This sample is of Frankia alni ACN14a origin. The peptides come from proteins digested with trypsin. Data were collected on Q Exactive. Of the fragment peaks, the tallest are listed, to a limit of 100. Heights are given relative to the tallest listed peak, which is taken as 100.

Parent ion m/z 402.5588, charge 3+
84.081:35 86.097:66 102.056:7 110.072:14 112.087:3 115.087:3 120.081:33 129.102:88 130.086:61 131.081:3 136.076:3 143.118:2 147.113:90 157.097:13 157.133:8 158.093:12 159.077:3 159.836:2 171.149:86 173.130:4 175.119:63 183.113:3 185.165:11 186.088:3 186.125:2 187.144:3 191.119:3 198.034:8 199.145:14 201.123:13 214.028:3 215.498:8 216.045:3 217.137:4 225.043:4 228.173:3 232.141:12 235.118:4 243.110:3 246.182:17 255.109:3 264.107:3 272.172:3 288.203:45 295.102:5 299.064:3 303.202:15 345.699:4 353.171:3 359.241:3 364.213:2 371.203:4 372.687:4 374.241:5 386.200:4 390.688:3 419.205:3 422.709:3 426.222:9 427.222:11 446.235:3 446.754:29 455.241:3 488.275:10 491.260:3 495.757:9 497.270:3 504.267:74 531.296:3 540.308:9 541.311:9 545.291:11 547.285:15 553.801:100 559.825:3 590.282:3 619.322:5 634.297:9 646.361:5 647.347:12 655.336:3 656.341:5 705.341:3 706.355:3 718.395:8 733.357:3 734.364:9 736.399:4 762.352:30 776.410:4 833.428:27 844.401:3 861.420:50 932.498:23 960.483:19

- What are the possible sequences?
  #1 VVDRTFNAGVK (99%)

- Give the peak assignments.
  84.08 K-NH3 immonium; 112.09 R-NH3 immonium; 120.08 F immonium; 129.10 y1-H2O; 130.09 y1-NH3; 147.11 y1; 157.10 int(GV); 158.09 int(NA-CO); 171.15 a2; 186.09 int(NA); 199.15 b2; 243.11 int(NAG); 246.18 y2; 303.20 y3; 371.20 int(VDR); 374.24 y4; 446.75 y8(2+); 495.76 y9-NH3(2+); 504.27 y9(2+); 545.29 y10-NH3(2+); 553.80 y10(2+); 718.40 b6; 736.40 y7; 932.50 a9; 960.48 b9